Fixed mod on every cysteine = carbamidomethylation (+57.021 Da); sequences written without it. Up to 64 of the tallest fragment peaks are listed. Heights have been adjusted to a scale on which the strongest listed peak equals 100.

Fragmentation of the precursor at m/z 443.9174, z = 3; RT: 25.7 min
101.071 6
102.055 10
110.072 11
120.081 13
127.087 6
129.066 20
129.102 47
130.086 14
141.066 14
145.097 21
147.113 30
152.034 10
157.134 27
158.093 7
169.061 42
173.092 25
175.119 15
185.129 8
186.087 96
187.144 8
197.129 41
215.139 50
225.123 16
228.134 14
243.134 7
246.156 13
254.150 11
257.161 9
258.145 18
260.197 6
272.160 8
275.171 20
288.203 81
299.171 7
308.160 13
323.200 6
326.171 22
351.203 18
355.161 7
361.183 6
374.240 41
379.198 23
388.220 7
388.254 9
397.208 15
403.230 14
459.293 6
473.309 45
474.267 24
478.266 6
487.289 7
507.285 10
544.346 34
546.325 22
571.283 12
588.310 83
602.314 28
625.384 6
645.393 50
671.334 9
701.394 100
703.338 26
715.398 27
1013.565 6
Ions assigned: 129.102 [y1-H2O+] | 147.113 [y1+] | 546.325 [y6+] | 397.208 [b4-NH3+] | 130.086 [y1-NH3+] | 507.285 [y10++] | 102.055 [imm(E)] | 671.334 [b6+] | 388.254 [y4+] | 299.171 [b3-H2O+] | 1013.565 [y10+] | 101.071 [imm(Q)] | 260.197 [y2+] | 459.293 [y5+]
What it could be:
1. TSKPQELSAGALK 0.90
PTMs: none
Elemental formula: C57H100N16O20
Theoretical neutral mass: 1328.7300 Da
Share of listed intensity explained: 14%
Bonds covered: 7 of 12
Protein: Tyrosine-protein phosphatase non-receptor type 12 (Ptpn12, P35831)
Protein's organism: Mus musculus

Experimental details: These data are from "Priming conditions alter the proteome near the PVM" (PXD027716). Organism of origin: Mus musculus. Sample conditions: strain: T. gondii ME49 expressing GFP and luciferase; material: bone marrow-derived dendritic cells; treatment: Toxoplasma gondii infection; time: 2 h post-infection. Protease used: trypsin. The measurements used Q Exactive HF as the mass spectrometer and HCD for fragmentation.